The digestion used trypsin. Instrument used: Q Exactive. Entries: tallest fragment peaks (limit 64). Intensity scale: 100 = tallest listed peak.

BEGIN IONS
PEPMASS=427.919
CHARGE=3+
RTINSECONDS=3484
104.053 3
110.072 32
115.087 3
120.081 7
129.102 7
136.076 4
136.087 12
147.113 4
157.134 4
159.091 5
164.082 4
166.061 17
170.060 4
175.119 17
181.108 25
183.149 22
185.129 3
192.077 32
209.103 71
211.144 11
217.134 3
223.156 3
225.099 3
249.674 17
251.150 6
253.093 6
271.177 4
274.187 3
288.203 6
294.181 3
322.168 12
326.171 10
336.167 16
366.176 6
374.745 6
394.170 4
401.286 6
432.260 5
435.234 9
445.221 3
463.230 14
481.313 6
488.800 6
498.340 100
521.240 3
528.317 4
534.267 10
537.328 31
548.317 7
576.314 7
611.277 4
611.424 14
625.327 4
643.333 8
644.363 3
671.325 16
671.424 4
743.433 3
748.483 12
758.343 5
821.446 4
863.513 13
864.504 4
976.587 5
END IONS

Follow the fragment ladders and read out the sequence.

Neutral precursor mass: 1280.735 Da, from m/z 427.919 at charge 3+.

Reading from the C-terminal end, the y series starts at water plus a proton (19.018):
y1 175.119: +156.101 = R
y2 288.203: +113.084 = L/I
y3 401.286: +113.083 = L/I
y4 498.340: +97.054 = P
y5 611.424: +113.084 = L/I
y6 748.483: +137.059 = H
y7 863.513: +115.030 = D
y8 976.587: +113.074 = L/I
MH+ exceeds the last y ion by 305.16, corresponding to an unassigned stretch

b series, read from the N-terminus, beginning at a proton (1.007):
b2 209.103: +208.096 = perhaps A + H (order unknown)
b ion 534.267: +325.164 = an unassigned stretch
b ion 671.325: +137.058 = H

Between the cleavages of b 209.103 and y 976.587, by the precursor mass: 97.06 = P

Together the steps give [208.096]PLDHLPLLR, with each open stretch written as its mass. Each L may be isoleucine.

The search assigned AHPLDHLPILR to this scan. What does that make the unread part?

208.096: AH, 208.096 by calculation
Calculated mass 1280.735 Da; observed 1280.735 Da.

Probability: 99%
Explained peaks: 110.072 [H immonium], 175.119 [y1], 181.108 [a2], 183.149 [PL-CO internal], 209.103 [b2], 211.144 [PL internal], 223.156 [HL-CO internal], 225.099 [DH-CO internal], 249.674 [y4++], 251.150 [HL internal], 253.093 [DH internal], 271.177 [y2-NH3], 288.203 [y2], 326.171 [PLD internal], 336.167 [b6++], 366.176 [LDH internal], 374.745 [y6++], 401.286 [y3], 432.260 [y7++], 463.230 [HPLD internal], 481.313 [y4-NH3], 488.800 [y8++], 498.340 [y4], 528.317 [y9-H2O++], 534.267 [b5], 537.328 [y9++], 576.314 [PLDHL internal], 611.424 [y5], 643.333 [a6], 671.325 [b6], 748.483 [y6], 863.513 [y7], 976.587 [y8]